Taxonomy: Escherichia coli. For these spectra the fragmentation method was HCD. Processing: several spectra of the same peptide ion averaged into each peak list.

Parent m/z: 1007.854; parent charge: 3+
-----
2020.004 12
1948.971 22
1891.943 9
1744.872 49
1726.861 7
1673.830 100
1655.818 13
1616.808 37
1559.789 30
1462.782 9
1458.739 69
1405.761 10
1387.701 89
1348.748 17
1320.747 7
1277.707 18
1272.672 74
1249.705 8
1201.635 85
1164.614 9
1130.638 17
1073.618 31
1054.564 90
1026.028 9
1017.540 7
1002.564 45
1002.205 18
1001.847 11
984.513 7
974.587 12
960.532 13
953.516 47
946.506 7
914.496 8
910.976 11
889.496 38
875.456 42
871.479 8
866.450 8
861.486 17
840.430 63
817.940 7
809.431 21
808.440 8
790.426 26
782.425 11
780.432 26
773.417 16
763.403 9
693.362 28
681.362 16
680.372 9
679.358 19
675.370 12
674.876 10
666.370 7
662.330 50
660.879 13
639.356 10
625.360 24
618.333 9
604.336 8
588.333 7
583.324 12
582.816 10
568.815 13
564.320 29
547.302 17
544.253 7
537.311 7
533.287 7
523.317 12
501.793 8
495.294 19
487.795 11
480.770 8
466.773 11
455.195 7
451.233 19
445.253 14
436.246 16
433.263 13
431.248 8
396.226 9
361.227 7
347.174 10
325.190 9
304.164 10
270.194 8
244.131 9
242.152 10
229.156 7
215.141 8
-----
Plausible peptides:
1) RLYNDKVIAGFAGGTADAFTLFELFER, 99%
Modified residues: none
Chemical formula: C140H209N35O40
Theoretical neutral mass: 3020.5396 Da
Explained intensity: 75%
Protein: ATP-dependent protease subunit HslV (hslV, P0A7B8)
Protein's organism: Escherichia coli
Stretches of unproven order: R1-L2, E26-R27
Ions assigned: 215.141 (internal TL), 242.152 (internal IAG), 244.131 (internal DK), 270.194 (b2), 304.164 (y2), 347.174 (internal AGFA), 433.263 (b3), 436.246 (b7-H2O++), 445.253 (b7++), 451.233 (y3), 501.793 (b8++), 537.311 (b9++), 547.302 (b4), 564.320 (y4), 639.356 (b11++), 662.330 (b5), 666.370 (b12-NH3++), 674.876 (b12++), 675.370 (b12++ isotope), 693.362 (y5), 782.425 (b15++), 790.426 (b6), 809.431 (b16-NH3++), 817.940 (b16++), 840.430 (y6), 866.450 (b17-H2O++), 871.479 (b7-H2O), 875.456 (b17++), 889.496 (b7), 910.976 (b18++), 953.516 (y7), 984.513 (b19++), 1026.028 (b20-H2O++), 1054.564 (y8), 1073.618 (b9), 1130.638 (b10), 1201.635 (y9), 1249.705 (a11), 1272.672 (y10), 1277.707 (b11), 1320.747 (a12), 1348.748 (b12), 1387.701 (y11), 1405.761 (b13), 1458.739 (y12), 1462.782 (b14), 1559.789 (y13), 1616.808 (y14), 1655.818 (y15-H2O), 1673.830 (y15), 1726.861 (y16-H2O), 1744.872 (y16), 1891.943 (y17), 1948.971 (y18), 2020.004 (y19)